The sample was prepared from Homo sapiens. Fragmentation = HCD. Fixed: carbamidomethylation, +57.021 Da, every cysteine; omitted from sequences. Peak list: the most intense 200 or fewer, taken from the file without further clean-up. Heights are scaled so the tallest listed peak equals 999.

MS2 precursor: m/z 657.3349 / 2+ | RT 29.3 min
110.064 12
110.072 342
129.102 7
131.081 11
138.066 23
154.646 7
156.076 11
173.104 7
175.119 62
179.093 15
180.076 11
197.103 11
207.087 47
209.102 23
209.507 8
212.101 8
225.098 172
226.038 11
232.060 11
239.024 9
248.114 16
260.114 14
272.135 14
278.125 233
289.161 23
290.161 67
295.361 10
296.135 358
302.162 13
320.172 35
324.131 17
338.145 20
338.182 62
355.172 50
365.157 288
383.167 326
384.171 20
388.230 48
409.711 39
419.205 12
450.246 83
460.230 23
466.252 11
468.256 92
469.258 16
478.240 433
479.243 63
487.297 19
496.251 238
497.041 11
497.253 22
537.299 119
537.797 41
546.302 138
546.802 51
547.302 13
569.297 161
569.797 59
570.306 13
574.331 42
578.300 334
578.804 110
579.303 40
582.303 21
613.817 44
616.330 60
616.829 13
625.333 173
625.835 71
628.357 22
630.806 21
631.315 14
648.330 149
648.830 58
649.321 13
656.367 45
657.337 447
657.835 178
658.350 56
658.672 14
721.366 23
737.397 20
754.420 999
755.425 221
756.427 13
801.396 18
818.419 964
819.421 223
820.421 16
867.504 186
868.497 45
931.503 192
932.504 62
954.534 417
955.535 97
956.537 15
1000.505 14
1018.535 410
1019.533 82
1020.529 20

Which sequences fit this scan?
SAHSLPM(ox)SVVNR (99%)

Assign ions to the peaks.
ion	m/z
y7-CH4SO	754.420
y7	818.419
precursor++	657.337
b5-H2O	478.240
y9-CH4SO	954.534
y9	1018.535
b3	296.135
H immonium	110.072
y10++	578.300
b4	383.167
b4-H2O	365.157
b5	496.251
b3-H2O	278.125
y7 isotope	819.421
y7-CH4SO isotope	755.425
y8	931.503
y8-CH4SO	867.504
precursor++ isotope	657.835
precursor-CH4SO++	625.333
internal-HS	225.098
y10-H2O++	569.297
precursor-H2O++	648.330
y10-CH4SO++	546.302
y10++ isotope	578.804
y9-CH4SO isotope	955.535
a5	468.256
y9 isotope	1019.533
precursor-CH4SO++ isotope	625.835
b5-H2O isotope	479.243
y1	175.119
internal-HSL	338.182
y8 isotope	932.504
y10-H2O++ isotope	569.797
precursor-H2O++ isotope	648.830
y10-CH4SO++ isotope	546.802
a4	355.172
y3	388.230
internal-HS-H2O	207.087
y11++	613.817
y5	574.331
y10++ 2nd isotope	579.303
y7++	409.711
internal-HSL-H2O	320.172
internal-AH	209.102
y6	721.366
y2	289.161
b5 isotope	497.253
y9 2nd isotope	1020.529
b4 isotope	384.171
y4	487.297
y7-NH3	801.396
y7 2nd isotope	820.421
a5 isotope	469.258
y9-CH4SO 2nd isotope	956.537
y2-NH3	272.135
y10-CH4SO++ 2nd isotope	547.302
y7-CH4SO 2nd isotope	756.427
internal-HS-CO	197.103
y8++	466.252
a2	131.081

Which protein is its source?
Ferrochelatase, mitochondrial (FECH, P22830), residues 261 to 272.

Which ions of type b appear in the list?
b3, b4 and b5.

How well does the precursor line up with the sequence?
Against the calculated m/z of 657.3352, the error is -0.4 ppm.

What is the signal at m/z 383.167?
The signal at m/z 383.167 corresponds to b4, namely the first 4 residues (SAHS), charge 1+.